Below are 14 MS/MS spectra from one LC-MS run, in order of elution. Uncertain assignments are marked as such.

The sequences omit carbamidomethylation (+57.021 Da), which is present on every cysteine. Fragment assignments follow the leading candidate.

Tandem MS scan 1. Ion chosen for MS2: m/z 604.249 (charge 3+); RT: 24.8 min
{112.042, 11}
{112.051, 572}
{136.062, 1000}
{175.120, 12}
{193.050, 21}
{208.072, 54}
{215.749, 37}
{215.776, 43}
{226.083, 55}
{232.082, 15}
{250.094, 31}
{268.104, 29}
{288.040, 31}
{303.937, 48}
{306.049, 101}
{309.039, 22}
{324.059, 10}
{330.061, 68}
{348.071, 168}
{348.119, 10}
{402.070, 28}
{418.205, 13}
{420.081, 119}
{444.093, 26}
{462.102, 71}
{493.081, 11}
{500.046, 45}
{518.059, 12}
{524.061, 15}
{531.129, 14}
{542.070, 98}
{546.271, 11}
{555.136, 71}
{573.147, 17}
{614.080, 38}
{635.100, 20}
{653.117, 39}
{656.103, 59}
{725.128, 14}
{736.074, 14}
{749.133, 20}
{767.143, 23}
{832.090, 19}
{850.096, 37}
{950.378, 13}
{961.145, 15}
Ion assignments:
- 175.120: y1
- 418.205: y3
- 546.271: y4
- 950.378: y7
Sequence: EKTCQDVDECQQDR
Reliability: 0.90
Modifications: only the fixed ones; Molecular formula: C68H111N23O31S2; Matched intensity: 2%; Backbone bonds with an ion: 4 of 13; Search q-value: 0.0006; Taxon: Mus musculus

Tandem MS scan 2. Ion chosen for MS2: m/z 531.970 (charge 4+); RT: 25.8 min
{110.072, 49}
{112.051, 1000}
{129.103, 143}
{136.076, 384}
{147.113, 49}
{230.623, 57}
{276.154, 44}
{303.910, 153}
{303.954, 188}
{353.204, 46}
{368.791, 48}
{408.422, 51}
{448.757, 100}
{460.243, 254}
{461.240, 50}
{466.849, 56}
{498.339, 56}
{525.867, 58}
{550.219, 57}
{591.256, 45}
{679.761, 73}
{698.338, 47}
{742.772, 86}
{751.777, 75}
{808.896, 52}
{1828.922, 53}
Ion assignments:
- 147.113: y1
- 276.154: y2
- 460.243: y4
- 230.623: y4++
- 550.219: b9++
- 679.761: b12++
- 751.777: b14++
- 129.103: y1-H2O
- 742.772: b14-H2O++
- 110.072: H immonium
- 136.076: Y immonium
Sequence: MDNHRDSENSGDSGYPSEK
Reliability: 0.90
Modifications: none; Molecular formula: C83H125N27O37S; Matched intensity: 39%; Backbone bonds with an ion: 6 of 18; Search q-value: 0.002; Taxon: Mus musculus

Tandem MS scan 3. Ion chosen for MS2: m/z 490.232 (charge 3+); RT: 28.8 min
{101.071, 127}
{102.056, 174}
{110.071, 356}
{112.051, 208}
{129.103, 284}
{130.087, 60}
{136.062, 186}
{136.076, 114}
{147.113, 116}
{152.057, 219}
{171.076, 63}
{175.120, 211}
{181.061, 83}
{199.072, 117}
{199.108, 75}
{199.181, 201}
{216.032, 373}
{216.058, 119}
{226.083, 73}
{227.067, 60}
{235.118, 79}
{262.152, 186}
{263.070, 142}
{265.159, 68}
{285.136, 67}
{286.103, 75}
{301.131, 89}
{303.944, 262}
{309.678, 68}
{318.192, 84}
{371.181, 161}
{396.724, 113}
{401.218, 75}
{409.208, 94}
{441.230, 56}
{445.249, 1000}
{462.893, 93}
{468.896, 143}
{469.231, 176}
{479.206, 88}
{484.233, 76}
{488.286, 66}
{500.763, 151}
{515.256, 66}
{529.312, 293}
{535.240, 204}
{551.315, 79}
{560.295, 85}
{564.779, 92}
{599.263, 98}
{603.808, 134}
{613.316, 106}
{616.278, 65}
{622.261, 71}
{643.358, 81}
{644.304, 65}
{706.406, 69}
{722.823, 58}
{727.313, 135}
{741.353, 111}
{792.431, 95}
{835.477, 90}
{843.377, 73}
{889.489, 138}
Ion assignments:
- 175.120: y1
- 401.218: y3
- 515.256: y4
- 644.304: y5
- 741.353: y6
- 371.181: y6++
- 564.779: y9++
- 613.316: y10++
- 409.208: y10+++
- 226.083: b2-H2O
- 227.067: b2-NH3
- 101.071: a1
- 484.233: precursor-H2O+++
- 102.056: E immonium
- 110.071: H immonium
Sequence: QDPHLHPENPER
Reliability: 0.90
Modifications: none; Molecular formula: C62H93N21O21; Matched intensity: 21%; Backbone bonds with an ion: 7 of 11; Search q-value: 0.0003; Taxon: Mus musculus

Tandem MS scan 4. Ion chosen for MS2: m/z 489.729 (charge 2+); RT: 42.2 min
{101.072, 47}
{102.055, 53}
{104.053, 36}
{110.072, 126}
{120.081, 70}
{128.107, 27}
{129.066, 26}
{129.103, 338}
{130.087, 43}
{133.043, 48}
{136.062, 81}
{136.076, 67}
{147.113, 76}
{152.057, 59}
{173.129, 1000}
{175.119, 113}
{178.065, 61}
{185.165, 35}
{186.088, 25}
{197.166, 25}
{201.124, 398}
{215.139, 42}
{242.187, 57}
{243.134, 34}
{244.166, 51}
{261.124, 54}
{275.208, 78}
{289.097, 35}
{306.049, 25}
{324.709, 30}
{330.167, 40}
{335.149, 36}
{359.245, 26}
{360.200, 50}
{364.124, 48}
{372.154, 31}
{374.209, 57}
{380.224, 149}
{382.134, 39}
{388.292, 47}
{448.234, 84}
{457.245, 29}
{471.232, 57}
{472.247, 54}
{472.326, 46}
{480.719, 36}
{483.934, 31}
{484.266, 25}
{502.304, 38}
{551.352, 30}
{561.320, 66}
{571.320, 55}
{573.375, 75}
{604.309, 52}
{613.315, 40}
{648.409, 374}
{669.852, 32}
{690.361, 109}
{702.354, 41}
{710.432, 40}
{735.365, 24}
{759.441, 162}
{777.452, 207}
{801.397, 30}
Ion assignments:
- 175.119: y1
- 335.149: y2
- 448.234: y3
- 561.320: y4
- 690.361: y5
- 289.097: b2
- 801.397: y6-NH3
- 133.043: a1
- 480.719: precursor-H2O++
- 101.072: Q immonium
- 102.055: E immonium
Sequence: CQELLCR
Reliability: 0.90
Modifications: only the fixed ones; Molecular formula: C38H67N13O13S2; Matched intensity: 12%; Backbone bonds with an ion: 5 of 6; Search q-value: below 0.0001; Taxon: Mus musculus

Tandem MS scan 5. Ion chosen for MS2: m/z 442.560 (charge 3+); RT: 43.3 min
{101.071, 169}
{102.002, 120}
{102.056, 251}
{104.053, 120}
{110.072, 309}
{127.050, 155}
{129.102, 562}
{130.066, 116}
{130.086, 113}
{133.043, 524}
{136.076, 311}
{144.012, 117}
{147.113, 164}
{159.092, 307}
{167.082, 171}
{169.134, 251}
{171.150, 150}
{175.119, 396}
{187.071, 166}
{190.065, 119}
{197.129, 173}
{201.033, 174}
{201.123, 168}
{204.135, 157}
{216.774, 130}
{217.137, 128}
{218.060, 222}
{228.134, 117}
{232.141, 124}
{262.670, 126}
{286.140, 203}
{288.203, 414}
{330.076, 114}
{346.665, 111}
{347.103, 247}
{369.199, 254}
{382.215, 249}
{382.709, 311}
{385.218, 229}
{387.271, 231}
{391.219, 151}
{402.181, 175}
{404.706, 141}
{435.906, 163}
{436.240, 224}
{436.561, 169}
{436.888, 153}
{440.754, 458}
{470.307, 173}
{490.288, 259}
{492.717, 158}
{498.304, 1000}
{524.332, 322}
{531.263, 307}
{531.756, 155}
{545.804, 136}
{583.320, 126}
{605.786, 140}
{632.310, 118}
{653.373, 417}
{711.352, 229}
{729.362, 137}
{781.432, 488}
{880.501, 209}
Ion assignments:
- 175.119: y1
- 288.203: y2
- 387.271: y3
- 524.332: y4
- 262.670: y4++
- 653.373: y5
- 781.432: y6
- 391.219: y6++
- 880.501: y7
- 440.754: y7++
- 490.288: y8++
- 583.320: y10++
- 218.060: b2
- 347.103: b3
- 382.215: y6-H2O++
- 382.709: y6-NH3++
- 545.804: y9-H2O++
- 133.043: a1
- 190.065: a2
- 436.561: precursor-H2O+++
- 436.888: precursor-NH3+++
- 187.071: int(GE)
- 228.134: int(VQ)
- 286.140: int(GEV)
- 101.071: Q immonium
- 102.056: E immonium
- 110.072: H immonium
Sequence: CGEVVQEHVIR
Reliability: 0.99
Modifications: only the fixed ones; Molecular formula: C55H92N18O18S; Matched intensity: 48%; Backbone bonds with an ion: 10 of 10; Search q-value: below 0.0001; Taxon: Mus musculus
Looks chimeric with: DRLLPPTQNNR (3+, m/z 441.91): b3 385.218, b4 498.304, y4 531.263, y5 632.310, y6 729.362

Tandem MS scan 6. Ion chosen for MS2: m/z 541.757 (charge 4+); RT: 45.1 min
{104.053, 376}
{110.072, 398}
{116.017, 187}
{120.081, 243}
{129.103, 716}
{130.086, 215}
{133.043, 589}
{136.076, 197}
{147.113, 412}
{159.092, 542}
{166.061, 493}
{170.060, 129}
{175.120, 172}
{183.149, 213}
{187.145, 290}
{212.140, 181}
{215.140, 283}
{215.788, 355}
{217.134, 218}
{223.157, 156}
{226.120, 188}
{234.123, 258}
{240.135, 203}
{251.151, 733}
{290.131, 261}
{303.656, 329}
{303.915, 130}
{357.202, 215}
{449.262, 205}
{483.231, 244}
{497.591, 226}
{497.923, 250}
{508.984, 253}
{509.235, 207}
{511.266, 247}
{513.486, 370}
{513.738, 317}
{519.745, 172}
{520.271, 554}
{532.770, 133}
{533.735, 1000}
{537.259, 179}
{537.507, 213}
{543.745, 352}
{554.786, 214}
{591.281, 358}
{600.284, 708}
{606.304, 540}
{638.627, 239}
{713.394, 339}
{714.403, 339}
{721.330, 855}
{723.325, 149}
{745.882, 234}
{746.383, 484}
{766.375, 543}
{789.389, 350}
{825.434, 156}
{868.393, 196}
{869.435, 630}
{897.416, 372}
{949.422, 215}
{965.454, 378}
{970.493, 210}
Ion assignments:
- 147.113: y1
- 606.304: y5
- 303.656: y5++
- 721.330: y6
- 868.393: y7
- 965.454: y8
- 483.231: y8++
- 638.627: y16+++
- 513.486: y17++++
- 251.151: b2
- 520.271: b9++
- 600.284: b10++
- 129.103: y1-H2O
- 130.086: y1-NH3
- 511.266: b9-H2O++
- 591.281: b10-H2O++
- 223.157: a2
- 537.259: precursor-H2O++++
- 537.507: precursor-NH3++++
- 110.072: H immonium
- 120.081: F immonium
- 133.043: C(cam) immonium
- 136.076: Y immonium
- 513.738: y17++++ isotope
Sequence: IHTGDRPYVCPFDGCNKK
Reliability: 0.90
Modifications: only the fixed ones; Molecular formula: C93H142N28O28S2; Matched intensity: 44%; Backbone bonds with an ion: 8 of 17; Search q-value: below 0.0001; Taxon: Mus musculus

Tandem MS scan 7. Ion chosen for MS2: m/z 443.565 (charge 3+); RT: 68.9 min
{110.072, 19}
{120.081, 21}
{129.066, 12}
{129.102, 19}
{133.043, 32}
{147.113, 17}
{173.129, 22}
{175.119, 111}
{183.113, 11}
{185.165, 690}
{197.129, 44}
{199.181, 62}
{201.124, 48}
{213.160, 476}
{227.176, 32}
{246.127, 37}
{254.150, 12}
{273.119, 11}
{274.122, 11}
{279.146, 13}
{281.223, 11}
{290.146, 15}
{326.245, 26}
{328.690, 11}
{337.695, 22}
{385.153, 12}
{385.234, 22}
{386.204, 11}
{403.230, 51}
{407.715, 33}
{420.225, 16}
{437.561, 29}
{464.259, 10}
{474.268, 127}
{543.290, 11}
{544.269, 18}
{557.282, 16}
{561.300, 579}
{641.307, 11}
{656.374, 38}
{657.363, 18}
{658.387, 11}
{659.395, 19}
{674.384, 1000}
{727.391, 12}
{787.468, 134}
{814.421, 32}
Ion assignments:
- 147.113: y1
- 420.225: y3
- 557.282: y4
- 279.146: y4++
- 727.391: y6
- 814.421: y7
- 407.715: y7++
- 464.259: y8++
- 544.269: y9++
- 129.102: y1-H2O
- 385.153: b3-NH3
- 641.307: b6-H2O
- 437.561: precursor-H2O+++
- 110.072: H immonium
- 133.043: C(cam) immonium
Sequence: QICLSGLHSWK
Reliability: 0.90
Modifications: only the fixed ones; Molecular formula: C59H93N17O16S; Matched intensity: 7%; Backbone bonds with an ion: 7 of 10; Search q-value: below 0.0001; Taxon: Mus musculus
Looks chimeric with: VLLSALDR (2+, m/z 443.77): y1 175.119, b2 213.160, y2 290.146, b3 326.245, y3 403.230, y4 474.268, y5 561.300, y6 674.384, y7 787.468

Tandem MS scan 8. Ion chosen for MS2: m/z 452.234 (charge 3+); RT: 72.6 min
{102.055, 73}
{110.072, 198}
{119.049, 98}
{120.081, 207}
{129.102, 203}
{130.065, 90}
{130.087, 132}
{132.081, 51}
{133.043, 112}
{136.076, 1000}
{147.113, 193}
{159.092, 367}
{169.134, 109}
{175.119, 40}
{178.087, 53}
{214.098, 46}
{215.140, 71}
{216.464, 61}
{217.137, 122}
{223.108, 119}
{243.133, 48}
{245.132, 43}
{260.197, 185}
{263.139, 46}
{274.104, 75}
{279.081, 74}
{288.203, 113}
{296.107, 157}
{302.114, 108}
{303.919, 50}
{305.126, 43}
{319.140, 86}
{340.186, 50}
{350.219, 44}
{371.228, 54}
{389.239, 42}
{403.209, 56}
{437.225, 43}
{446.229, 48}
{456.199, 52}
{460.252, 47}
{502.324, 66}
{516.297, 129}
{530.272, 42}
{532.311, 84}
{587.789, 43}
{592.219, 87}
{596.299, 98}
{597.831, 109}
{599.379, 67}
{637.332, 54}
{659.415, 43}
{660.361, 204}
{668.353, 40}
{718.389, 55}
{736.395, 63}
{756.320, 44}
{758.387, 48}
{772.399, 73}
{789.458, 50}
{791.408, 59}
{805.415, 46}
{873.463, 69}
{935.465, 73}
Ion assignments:
- 147.113: y1
- 260.197: y2
- 389.239: y3
- 502.324: y4
- 599.379: y5
- 516.297: y8++
- 597.831: y9++
- 305.126: b4++
- 756.320: b5
- 129.102: y1-H2O
- 130.087: y1-NH3
- 371.228: y3-H2O
- 592.219: b4-NH3
- 133.043: a1
- 296.107: a2
- 446.229: precursor-H2O+++
- 215.140: int(LE-CO)
- 243.133: int(LE)
- 340.186: int(PLE)
- 530.272: int(ERFP)
- 102.055: E immonium
- 120.081: F immonium
- 136.076: Y immonium
Sequence: CYERFPLELK
Reliability: 0.99
Modifications: only the fixed ones; Molecular formula: C62H95N15O17S; Matched intensity: 49%; Backbone bonds with an ion: 8 of 9; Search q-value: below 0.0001; Taxon: Mus musculus

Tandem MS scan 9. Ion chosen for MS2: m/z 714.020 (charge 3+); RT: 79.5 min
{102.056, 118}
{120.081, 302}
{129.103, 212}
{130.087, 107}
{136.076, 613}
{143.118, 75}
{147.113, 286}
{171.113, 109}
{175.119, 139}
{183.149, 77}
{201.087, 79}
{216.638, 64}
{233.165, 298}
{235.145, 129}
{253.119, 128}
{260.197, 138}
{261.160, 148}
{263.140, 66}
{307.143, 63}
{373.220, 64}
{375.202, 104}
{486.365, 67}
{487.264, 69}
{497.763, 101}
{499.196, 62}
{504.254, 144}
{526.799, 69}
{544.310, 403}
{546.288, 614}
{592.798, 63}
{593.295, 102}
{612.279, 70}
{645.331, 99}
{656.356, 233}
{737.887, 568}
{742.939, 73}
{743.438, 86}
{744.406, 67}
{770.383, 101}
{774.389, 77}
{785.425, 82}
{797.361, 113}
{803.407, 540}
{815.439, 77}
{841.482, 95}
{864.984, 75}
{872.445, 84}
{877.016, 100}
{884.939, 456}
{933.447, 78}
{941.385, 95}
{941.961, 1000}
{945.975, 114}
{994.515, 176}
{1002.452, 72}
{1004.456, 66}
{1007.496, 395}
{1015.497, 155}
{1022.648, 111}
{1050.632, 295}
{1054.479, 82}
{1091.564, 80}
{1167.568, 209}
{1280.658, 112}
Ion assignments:
- 175.119: y1
- 797.361: y6
- 1007.496: y8
- 504.254: y8++
- 1002.452: b10-H2O
- 102.056: E immonium
- 136.076: Y immonium
Sequence: GYKDPATGETIPLYQAMER
Reliability: 0.60

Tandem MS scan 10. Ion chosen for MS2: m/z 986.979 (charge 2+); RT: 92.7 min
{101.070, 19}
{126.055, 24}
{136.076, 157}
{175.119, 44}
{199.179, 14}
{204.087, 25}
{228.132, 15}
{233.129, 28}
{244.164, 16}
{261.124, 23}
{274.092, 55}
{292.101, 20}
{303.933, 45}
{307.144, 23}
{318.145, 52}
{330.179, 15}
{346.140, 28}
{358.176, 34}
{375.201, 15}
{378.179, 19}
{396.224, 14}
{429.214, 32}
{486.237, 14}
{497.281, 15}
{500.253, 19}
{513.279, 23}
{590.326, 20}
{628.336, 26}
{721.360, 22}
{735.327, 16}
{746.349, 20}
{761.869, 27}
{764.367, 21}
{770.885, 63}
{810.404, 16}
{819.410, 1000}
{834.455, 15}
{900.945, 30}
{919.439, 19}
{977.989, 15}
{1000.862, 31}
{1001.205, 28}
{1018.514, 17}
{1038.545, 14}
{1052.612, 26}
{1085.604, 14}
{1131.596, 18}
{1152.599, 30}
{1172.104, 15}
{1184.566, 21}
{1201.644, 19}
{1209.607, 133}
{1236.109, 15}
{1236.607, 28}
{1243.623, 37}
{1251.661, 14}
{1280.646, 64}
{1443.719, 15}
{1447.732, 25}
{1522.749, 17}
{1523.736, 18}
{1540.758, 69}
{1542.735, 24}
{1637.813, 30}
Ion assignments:
- 175.119: y1
- 590.326: y6
- 721.360: y7
- 834.455: y8
- 1038.545: y10
- 1152.599: y12
- 1209.607: y13
- 1280.646: y14
- 1443.719: y15
- 1540.758: y16
- 770.885: y16++
- 1637.813: y17
- 819.410: y17++
- 900.945: y18++
- 764.367: b7
- 1522.749: y16-H2O
- 1523.736: y16-NH3
- 761.869: y16-H2O++
- 810.404: y17-H2O++
- 318.145: b3-H2O
- 746.349: b7-H2O
- 977.989: precursor-H2O++
- 233.129: int(YP-CO)
- 261.124: int(YP)
- 358.176: int(YPP)
- 375.201: int(GGFL)
- 429.214: int(PPYA)
- 486.237: int(PPYAG)
- 136.076: Y immonium
Sequence: ATYPPYAGGGGFLMSGSLAR
Reliability: 0.90
Modifications: none; Molecular formula: C89H133N23O26S; Matched intensity: 72%; Backbone bonds with an ion: 12 of 19; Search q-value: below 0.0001; Taxon: Mus musculus

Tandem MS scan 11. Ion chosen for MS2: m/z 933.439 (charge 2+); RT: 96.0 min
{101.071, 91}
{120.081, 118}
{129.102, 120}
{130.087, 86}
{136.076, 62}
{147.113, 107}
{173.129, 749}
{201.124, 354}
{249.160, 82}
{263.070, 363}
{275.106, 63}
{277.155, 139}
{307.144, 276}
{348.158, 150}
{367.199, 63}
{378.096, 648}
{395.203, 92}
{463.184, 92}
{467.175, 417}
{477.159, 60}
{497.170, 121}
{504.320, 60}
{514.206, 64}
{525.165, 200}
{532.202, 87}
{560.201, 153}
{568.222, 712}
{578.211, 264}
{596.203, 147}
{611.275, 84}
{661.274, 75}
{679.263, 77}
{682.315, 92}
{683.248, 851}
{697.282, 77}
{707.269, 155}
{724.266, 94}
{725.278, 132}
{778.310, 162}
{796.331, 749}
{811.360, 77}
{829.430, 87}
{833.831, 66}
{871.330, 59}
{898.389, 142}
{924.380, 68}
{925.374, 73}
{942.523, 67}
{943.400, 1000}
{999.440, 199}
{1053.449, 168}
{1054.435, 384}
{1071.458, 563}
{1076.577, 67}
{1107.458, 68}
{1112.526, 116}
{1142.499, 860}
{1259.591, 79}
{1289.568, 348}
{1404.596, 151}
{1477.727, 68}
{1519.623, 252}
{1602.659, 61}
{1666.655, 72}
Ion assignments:
- 147.113: y1
- 367.199: y3
- 611.275: y5
- 129.102: y1-H2O
- 130.087: y1-NH3
- 101.071: Q immonium
- 120.081: F immonium
- 136.076: Y immonium
Sequence: NFQALAHTWWDEYGK
Reliability: 0.60
Looks chimeric with: TVM(ox)DDFAQFLDTCCK (2+, m/z 933.89): b2 201.124, y2 307.144, b3 348.158, b4 463.184, y3 467.175, y4 568.222, b5 578.211, y5 683.248, b6 725.278, y6 796.331, b8 924.380, y7 943.400, y8 1071.458, y9 1142.499, y10 1289.568, y11 1404.596, y12 1519.623, y13 1666.655

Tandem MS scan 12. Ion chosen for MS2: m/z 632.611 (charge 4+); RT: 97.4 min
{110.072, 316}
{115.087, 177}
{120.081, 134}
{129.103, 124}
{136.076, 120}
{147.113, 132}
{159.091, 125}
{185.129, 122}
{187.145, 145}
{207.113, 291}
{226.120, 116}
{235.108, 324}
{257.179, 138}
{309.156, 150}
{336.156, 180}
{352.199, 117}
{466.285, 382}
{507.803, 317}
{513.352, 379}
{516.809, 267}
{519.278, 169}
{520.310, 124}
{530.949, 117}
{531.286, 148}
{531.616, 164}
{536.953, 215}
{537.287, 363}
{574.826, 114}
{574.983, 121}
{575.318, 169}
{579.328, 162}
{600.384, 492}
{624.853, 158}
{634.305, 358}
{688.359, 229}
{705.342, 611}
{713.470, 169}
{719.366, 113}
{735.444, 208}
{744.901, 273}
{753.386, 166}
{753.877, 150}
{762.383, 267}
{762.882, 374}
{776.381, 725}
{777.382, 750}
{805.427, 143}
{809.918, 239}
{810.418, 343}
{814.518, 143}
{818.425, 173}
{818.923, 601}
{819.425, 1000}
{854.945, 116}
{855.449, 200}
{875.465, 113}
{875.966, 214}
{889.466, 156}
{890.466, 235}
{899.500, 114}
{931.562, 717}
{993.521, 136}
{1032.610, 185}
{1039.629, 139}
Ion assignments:
- 513.352: y4
- 257.179: y4++
- 600.384: y5
- 713.470: y6
- 814.518: y7
- 1039.629: y9
- 352.199: b3
- 688.359: b12++
- 744.901: b13++
- 187.145: a2
- 110.072: H immonium
- 159.091: W immonium
Sequence: TLHTTASNWLHLIPQTLSPLKR
Reliability: 0.90
Modifications: none; Molecular formula: C115H187N33O31; Matched intensity: 17%; Backbone bonds with an ion: 7 of 21; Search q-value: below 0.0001; Taxon: Mus musculus
Looks chimeric with: DRVLEELHKAEDSLLAADETAAK (4+, m/z 631.83): y1 147.113, y5 519.278, y6 634.305, y7 705.342, y8 776.381, y9 889.466

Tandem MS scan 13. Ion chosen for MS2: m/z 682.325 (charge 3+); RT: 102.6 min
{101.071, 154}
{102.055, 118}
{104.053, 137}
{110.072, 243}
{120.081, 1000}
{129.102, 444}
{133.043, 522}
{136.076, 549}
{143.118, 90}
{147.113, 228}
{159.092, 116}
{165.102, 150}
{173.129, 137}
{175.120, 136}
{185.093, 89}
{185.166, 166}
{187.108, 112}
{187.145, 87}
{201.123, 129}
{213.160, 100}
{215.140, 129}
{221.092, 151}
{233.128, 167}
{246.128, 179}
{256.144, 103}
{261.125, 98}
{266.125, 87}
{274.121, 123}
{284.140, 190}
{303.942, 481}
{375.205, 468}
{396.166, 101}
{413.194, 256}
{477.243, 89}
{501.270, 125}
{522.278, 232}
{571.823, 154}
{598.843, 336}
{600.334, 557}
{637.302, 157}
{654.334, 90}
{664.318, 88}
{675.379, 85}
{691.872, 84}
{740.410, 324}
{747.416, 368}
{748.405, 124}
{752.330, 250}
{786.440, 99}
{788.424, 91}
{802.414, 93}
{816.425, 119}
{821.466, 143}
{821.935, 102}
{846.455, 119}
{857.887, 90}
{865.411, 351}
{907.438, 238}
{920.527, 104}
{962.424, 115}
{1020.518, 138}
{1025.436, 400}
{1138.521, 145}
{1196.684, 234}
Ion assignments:
- 147.113: y1
- 375.205: y3
- 522.278: y4
- 637.302: y5
- 752.330: y6
- 865.411: y7
- 1025.436: y8
- 1138.521: y9
- 501.270: b5
- 600.334: b6
- 907.438: b8
- 1020.518: b9
- 129.102: y1-H2O
- 261.125: y2-NH3
- 104.053: M immonium
- 120.081: F immonium
- 133.043: C(cam) immonium
Sequence: KVDSAVFCLCLDDFPMK
Reliability: 0.99
Modifications: only the fixed ones; Molecular formula: C90H141N21O27S3; Matched intensity: 43%; Backbone bonds with an ion: 10 of 16; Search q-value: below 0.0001; Taxon: Mus musculus

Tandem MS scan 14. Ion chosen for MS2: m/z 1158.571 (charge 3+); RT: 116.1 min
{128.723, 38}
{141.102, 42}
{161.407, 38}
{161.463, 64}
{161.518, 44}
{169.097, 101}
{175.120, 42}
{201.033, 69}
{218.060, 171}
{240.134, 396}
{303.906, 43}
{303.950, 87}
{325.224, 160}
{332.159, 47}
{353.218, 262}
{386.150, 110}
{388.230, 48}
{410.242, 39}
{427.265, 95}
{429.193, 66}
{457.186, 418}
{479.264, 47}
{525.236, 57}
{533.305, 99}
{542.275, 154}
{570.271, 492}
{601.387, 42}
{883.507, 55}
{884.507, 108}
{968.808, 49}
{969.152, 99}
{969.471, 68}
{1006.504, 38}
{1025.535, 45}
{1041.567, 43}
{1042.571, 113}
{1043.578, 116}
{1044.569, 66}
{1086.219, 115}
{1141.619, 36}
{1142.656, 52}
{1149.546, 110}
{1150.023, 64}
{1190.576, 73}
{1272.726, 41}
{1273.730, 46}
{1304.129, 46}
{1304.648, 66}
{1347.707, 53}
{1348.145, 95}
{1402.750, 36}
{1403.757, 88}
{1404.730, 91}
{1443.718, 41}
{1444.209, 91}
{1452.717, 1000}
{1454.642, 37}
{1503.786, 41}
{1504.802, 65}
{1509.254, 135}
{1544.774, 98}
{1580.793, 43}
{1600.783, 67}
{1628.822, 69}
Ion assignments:
- 533.305: y4
- 1025.535: y8
- 1600.783: y14
- 1190.576: y21++
- 1304.129: y23++
- 1452.717: y26++
- 1509.254: y27++
- 1544.774: y28++
- 1628.822: y30++
- 1086.219: y30+++
- 218.060: b2
- 386.150: b4
- 457.186: b5
- 570.271: b6
- 1443.718: y26-H2O++
- 1444.209: y26-NH3++
- 429.193: a5
- 542.275: a6
- 141.102: int(PA-CO)
- 169.097: int(PA)
- 240.134: int(PAA)
- 353.218: int(PAAL)
Sequence: GCPAALPLSNLYETMGVVGSTTTQLYTDRTEK
Reliability: 0.90
Modifications: only the fixed ones; Molecular formula: C149H241N39O52S2; Matched intensity: 60%; Backbone bonds with an ion: 9 of 31; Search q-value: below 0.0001; Taxon: Mus musculus

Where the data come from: The biological material was derived from Mus musculus. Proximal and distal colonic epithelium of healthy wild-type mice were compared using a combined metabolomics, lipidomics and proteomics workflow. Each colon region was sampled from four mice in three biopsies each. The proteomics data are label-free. Sample details: genotype: wild type; health: healthy. The digesting enzyme was trypsin. Instrument and fragmentation method: Q Exactive HF-X, HCD.